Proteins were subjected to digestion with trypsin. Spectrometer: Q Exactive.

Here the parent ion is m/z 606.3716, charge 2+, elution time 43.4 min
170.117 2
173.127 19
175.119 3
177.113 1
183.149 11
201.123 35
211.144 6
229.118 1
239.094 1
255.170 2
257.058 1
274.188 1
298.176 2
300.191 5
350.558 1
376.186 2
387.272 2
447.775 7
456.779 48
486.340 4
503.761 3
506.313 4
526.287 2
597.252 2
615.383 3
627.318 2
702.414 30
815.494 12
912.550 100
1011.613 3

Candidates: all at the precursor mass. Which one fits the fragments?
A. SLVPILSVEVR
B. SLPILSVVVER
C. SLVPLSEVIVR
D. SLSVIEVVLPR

It's C: SLVPLSEVIVR. How many b and y ions match? 10 for A, 5 for B, 13 for C and 4 for D.

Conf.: very high, 99%
Assigned peaks:
173.127  a2
175.119  y1
183.149  int. PL-28
201.123  b2
211.144  int. PL
229.118  int. EV
274.188  y2
298.176  int. PLS
300.191  b3
387.272  y3
447.775  y8-18^2
456.779  y8^2
486.340  y4
506.313  y9^2
526.287  int. PLSEV
615.383  y5
702.414  y6
815.494  y7
912.550  y8
1011.613  y9